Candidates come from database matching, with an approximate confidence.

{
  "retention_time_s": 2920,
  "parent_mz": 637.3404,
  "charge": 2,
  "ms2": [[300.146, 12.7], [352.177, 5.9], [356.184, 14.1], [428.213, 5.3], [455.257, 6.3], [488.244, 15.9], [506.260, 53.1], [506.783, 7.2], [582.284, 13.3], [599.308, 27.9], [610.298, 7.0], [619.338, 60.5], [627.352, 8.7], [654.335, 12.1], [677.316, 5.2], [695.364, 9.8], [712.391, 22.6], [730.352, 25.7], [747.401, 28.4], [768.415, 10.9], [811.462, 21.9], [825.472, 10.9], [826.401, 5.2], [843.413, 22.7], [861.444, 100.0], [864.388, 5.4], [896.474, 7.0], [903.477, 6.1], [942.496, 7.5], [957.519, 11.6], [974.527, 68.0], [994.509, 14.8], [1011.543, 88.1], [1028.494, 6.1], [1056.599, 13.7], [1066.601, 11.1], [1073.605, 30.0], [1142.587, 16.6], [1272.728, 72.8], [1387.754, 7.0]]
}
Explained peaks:
506.260,y4
619.338,y5
747.401,y6
861.444,y7
974.527,y8
1073.605,y9
300.146,b3
768.415,b7
1011.543,b9
1142.587,b10
488.244,y4-H2O
843.413,y7-H2O
957.519,y8-NH3
994.509,b9-NH3
356.184,internal LNQ
455.257,internal VLNQ
Candidate peptides:
1. AEVLNQLKDML | near certain, 99%
Modified residues: none | Molecular formula: C55H96N14O18S | Precursor mass error: -6.7 ppm | Share of listed intensity explained: 63% | Cleavages seen: 8 of 10 | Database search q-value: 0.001 | Protein: Desmoplakin (DSP, P15924) | Protein's organism: Homo sapiens

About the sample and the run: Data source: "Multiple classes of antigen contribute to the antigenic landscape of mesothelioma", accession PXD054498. Species: Homo sapiens. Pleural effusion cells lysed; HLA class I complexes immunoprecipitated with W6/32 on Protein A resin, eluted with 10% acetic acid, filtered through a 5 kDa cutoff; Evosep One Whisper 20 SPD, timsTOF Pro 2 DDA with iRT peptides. Conditions of this sample: material: pleural effusion cells; clinical group: epithelioid malignant pleural mesothelioma; extract: HLA class I peptides (W6/32 immunoprecipitation). No protease digestion was performed before the peptides were measured. The spectra were recorded on Bruker Daltonics timsTOF series.